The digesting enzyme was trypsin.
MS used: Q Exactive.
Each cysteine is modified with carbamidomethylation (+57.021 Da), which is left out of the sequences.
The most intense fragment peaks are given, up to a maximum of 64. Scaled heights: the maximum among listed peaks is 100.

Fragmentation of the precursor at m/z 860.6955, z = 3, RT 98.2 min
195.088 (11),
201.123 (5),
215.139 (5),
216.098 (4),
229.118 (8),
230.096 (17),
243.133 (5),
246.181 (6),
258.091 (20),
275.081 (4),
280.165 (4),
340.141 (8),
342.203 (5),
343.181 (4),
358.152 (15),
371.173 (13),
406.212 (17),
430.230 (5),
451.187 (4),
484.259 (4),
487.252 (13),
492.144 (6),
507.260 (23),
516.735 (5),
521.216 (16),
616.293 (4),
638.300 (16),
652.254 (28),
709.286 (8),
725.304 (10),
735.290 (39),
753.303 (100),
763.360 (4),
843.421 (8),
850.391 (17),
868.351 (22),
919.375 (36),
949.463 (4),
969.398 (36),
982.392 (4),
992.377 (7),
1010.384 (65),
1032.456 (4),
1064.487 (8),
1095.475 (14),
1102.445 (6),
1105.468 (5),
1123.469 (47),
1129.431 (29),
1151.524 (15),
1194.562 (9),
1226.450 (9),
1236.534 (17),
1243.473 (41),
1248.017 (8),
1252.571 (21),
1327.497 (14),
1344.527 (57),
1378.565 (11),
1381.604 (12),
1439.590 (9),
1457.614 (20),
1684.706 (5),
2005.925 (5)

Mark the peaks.
195.088 = b2, 215.139 = int. LT, 216.098 = int. TN, 230.096 = int. PC-CO, 246.181 = y2, 258.091 = int. PC, 275.081 = int. NC, 340.141 = b3-H2O, 358.152 = b3, 371.173 = int. PCI, 406.212 = y3, 484.259 = int. PCIL, 507.260 = y4, 521.216 = b4, 638.300 = y5, 652.254 = b5, 725.304 = a6, 735.290 = b6-H2O, 753.303 = b6, 868.351 = y7, 969.398 = y8, 982.392 = a8, 992.377 = b8-H2O, 1010.384 = b8, 1095.475 = a9, 1105.468 = b9-H2O, 1123.469 = b9, 1129.431 = y9, 1226.450 = y10-NH3, 1243.473 = y10, 1327.497 = y11-NH3, 1344.527 = y11, 1439.590 = y12-H2O, 1457.614 = y12

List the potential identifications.
HGYYMTPCILTNCTDDMTCVK
How sure: near certain, 99%
Runners-up: none

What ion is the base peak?
The ion at m/z 753.303 is b6, corresponding to the first 6 residues (HGYYMT), charge 1+.

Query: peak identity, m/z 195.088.
mz=195.088; ion=b2; description=the first 2 residues (HG), charge 1+

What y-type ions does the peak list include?
y2, y3, y4, y5, y7, y8, y9, y10, y11 and y12.